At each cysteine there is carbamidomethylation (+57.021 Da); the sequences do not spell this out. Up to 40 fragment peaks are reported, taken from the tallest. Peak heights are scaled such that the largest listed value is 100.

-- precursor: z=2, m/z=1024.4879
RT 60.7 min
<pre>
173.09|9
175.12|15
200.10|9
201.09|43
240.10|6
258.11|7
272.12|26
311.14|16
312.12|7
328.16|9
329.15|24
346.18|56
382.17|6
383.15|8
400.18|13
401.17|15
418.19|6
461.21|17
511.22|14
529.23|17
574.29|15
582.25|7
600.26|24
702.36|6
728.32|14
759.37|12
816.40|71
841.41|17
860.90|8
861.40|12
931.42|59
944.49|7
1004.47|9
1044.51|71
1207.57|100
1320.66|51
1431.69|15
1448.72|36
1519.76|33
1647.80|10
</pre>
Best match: AEAEQAQLYLDGGQLDGNR - 99%
Formula: C85H134N26O33
Theoretical neutral mass: 2046.9607 Da
Explained intensity: 95%
Bonds covered: 16 of 18
Protein's organism: Ectocarpus siliculosus
Measured neutral mass: 2046.961 Da
Order taken from the database: A1-E2, G17-N18
Matched peaks:
<pre>
173.09|9 (a2)
175.12|15 (y1)
200.10|9 (internal QA)
201.09|43 (b2)
240.10|6 (internal EQ-18)
258.11|7 (internal EQ)
272.12|26 (b3)
311.14|16 (internal AEQ-18)
312.12|7 (n/a)
328.16|9 (internal QAQ)
329.15|24 (internal AEQ)
346.18|56 (y3)
382.17|6 (n/a)
383.15|8 (b4-18)
400.18|13 (internal AEQA)
401.17|15 (b4)
418.19|6 (n/a)
461.21|17 (y4)
511.22|14 (b5-18)
529.23|17 (b5)
574.29|15 (y5)
582.25|7 (b6-18)
600.26|24 (b6)
702.36|6 (y6)
728.32|14 (b7)
759.37|12 (y7)
816.40|71 (y8)
841.41|17 (b8)
860.90|8 (n/a)
861.40|12 (n/a)
931.42|59 (y9)
944.49|7 (n/a)
1004.47|9 (b9)
1044.51|71 (y10)
1207.57|100 (y11)
1320.66|51 (y12)
1431.69|15 (y13-17)
1448.72|36 (y13)
1519.76|33 (y14)
1647.80|10 (y15)
</pre>

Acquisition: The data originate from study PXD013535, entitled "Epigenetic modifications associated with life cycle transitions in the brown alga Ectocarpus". Origin (species): Ectocarpus siliculosus. Sample conditions: strain: Ec32; material: histones from isolated nuclei; extract: acid-extracted histones, SDS-PAGE gel band, protease digest. Digestion of the proteins employed trypsin. Run on Q Exactive HF-X, fragmented with HCD.